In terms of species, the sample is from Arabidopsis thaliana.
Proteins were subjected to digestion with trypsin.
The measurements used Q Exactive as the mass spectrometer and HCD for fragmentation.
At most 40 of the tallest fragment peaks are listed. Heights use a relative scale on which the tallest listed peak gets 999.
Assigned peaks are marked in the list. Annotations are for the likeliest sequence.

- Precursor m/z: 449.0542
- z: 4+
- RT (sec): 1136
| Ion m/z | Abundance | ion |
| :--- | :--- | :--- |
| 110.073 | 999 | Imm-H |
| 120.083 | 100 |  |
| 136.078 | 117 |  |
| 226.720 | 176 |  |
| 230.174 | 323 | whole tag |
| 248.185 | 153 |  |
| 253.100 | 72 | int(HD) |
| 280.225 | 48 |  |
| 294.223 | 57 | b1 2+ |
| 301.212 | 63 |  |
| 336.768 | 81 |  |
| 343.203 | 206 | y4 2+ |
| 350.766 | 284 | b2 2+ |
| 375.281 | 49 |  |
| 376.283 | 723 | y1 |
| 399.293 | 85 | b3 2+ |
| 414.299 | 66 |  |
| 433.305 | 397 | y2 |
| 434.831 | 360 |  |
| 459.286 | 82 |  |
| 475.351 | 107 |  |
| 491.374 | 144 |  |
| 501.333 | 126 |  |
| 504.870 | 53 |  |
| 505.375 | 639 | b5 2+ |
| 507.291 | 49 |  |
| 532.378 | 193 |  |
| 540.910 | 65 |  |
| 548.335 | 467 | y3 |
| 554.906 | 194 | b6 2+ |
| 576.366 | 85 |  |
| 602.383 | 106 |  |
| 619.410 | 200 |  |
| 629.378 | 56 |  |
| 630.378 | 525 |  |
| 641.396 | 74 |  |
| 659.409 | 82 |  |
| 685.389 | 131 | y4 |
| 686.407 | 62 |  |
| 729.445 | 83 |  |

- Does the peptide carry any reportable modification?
  Yes, the peptide has a TMT 6/10/11-plex tag on the N-terminus, a TMT 6/10/11-plex tag on K1 and a TMT 6/10/11-plex tag on K10.

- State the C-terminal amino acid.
  Lysine [K].

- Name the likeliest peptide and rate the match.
  (+229.16)-K(+229.16)IPVLVHDGK(+229.16) (high)